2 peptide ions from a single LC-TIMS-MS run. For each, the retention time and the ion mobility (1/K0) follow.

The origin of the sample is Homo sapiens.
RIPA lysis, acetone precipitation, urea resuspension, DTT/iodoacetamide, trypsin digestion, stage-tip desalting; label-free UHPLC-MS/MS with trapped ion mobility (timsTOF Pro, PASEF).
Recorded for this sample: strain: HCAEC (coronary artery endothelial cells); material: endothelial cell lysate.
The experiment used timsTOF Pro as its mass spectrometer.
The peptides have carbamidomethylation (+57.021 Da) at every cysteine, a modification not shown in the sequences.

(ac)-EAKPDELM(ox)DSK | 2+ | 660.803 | 10.0 min | 0.998
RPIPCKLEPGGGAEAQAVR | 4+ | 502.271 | 13.8 min | 0.874